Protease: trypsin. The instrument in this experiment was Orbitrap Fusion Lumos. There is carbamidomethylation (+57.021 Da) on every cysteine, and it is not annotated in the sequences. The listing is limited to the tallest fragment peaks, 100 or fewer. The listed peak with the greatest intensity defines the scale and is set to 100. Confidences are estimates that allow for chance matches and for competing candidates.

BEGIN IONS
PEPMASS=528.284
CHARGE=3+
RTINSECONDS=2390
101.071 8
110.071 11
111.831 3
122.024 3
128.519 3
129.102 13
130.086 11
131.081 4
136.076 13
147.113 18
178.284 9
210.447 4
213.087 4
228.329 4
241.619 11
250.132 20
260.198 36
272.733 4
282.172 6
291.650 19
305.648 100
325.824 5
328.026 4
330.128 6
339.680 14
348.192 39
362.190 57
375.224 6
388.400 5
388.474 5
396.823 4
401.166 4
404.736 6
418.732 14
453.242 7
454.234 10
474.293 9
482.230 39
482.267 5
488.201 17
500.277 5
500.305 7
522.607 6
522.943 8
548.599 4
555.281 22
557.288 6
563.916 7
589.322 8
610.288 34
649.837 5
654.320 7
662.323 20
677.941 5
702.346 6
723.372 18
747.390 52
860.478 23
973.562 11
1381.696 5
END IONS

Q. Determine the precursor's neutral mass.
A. By the relation M = (m/z − 1.00728) × 3, M is 1581.830 Da.

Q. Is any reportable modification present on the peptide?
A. No, none to report.

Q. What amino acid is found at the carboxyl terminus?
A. That is lysine (K).

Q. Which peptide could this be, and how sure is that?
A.
- MRGHQLLSADVDIK (almost certain)

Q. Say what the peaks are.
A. 305.65 (b5++), 362.19 (b6++), 747.39 (y7), 482.23 (b4), 260.20 (y2), 610.29 (b5), 860.48 (y8), 555.28 (b10++), 662.32 (b12++), 723.37 (b6), 147.11 (y1), 418.73 (b7++), 129.10 (y1-H2O), 130.09 (y1-NH3), 973.56 (y9), 241.62 (b4++), 110.07 (Imm-H), 454.23 (a4), 474.29 (y4), 589.32 (y5), 522.94 (p-NH3+++ isotope), 101.07 (Imm-Q), 453.24 (b8-H2O++), 522.61 (p-NH3+++), 375.22 (y3), 330.13 (int(DVD)), 401.17 (int(ADVD))